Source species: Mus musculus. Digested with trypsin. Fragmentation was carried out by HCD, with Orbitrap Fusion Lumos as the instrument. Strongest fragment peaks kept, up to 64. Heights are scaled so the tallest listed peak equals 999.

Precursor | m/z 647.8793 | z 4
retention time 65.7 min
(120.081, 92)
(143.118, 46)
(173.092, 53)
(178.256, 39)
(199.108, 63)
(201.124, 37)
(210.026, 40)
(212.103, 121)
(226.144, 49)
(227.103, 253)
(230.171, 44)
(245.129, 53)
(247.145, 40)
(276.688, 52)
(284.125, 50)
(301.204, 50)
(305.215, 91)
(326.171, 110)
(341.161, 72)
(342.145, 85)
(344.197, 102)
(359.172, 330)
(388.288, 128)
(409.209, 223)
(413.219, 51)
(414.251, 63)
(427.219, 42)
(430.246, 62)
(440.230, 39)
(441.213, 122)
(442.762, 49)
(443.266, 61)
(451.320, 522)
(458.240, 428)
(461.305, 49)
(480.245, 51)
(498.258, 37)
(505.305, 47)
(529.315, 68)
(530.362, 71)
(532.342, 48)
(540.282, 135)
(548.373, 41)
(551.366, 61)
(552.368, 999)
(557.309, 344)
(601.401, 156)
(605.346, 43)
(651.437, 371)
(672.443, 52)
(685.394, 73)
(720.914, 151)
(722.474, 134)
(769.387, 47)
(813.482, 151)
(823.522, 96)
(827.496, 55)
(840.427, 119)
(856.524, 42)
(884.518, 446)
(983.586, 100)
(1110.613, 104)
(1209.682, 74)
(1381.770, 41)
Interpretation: NPFVVPDAPK(tmtpro)APEVTAVTK(tmtpro)
Assignment confidence: 99%
Other possibilities: nothing close
Mods: a TMTpro tag on K10 and a TMTpro tag on K19 | Intensity explained: 80% | Source protein: Titin (Ttn, A2ASS6) | Location: 24521-24539 | Protein's organism: Mus musculus
Explained peaks:
y1	451.320
y2	552.368
y2++	276.688
y3	651.437
y4	722.474
y5	823.522
b2	212.103
b3	359.172
b4	458.240
b5	557.309
b7	769.387
b8	840.427
b10++	685.394
b11++	720.914
b3-H2O	341.161
b3-NH3	342.145
b4-H2O	440.230
b4-NH3	441.213
b5-NH3	540.282
a4	430.246
a5	529.315
TA internal	173.092
PE-CO internal	199.108
VT internal	201.124
PE internal	227.103
PF internal	245.129
FV internal	247.145
PDA internal	284.125
PEV internal	326.171
PFV internal	344.197
PEVT internal	427.219
PFVV internal	443.266
PEVTA internal	498.258
PK(tmtpro) internal	530.362
APK(tmtpro) internal	601.401
PDAPK(tmtpro) internal	813.482
PK(tmtpro)APE internal	827.496
PDAPK(tmtpro)A internal	884.518
immonium F	120.081
cleaved tag	305.215